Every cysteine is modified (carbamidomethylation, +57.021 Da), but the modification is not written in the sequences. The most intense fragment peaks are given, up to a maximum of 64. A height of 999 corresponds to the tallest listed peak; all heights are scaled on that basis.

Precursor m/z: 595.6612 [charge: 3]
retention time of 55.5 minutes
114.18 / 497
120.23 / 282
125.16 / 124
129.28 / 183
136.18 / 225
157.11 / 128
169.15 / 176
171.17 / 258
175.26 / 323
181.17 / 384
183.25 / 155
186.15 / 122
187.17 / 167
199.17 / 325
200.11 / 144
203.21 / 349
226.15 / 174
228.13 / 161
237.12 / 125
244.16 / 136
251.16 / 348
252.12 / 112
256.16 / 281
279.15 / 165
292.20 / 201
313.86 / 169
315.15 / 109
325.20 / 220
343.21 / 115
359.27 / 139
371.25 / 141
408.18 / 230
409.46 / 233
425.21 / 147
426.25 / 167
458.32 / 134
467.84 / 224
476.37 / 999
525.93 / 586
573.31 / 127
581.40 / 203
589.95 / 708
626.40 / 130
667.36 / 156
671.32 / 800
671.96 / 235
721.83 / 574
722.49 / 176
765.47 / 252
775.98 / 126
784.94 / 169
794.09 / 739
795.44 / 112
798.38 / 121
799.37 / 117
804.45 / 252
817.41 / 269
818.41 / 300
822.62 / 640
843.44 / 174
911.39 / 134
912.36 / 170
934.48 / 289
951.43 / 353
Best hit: (+42.01)-VGGSTYQVPVEVRPVR (prob. 85%)
Modifications: acetylation on the N-terminus
Calculated monoisotopic mass: 1783.9581 Da
Neutral mass: 1783.962 Da
Residues whose order the peaks leave open: Y6-Q7, P9-E11, V12-R13, P14-V15
Peak annotations: 114.18 -> a1, 136.18 -> Y immonium, 157.11 -> y1-H2O, 171.17 -> a2, 175.26 -> y1, 181.17 -> b2-H2O, 199.17 -> b2, 228.13 -> a3, 256.16 -> b3, 313.86 -> y5(2+), 325.20 -> b4-H2O, 343.21 -> b4, 371.25 -> y3, 426.25 -> b5-H2O, 476.37 -> y8(2+), 525.93 -> y9(2+), 626.40 -> y5, 671.32 -> y11(2+), 721.83 -> y12(2+), 765.47 -> y13(2+), 794.09 -> y14(2+), 822.62 -> y15(2+), 951.43 -> y8

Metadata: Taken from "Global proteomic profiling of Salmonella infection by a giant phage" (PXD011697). The analysed material came from Salmonella phage SPN3US. Experimental condition: material: cells; medium: M9CA medium with glucose. The digesting enzyme was trypsin. What were the spectra measured on? Orbitrap Fusion Lumos. Fragments were measured at unit resolution, so match them within 0.5 m/z.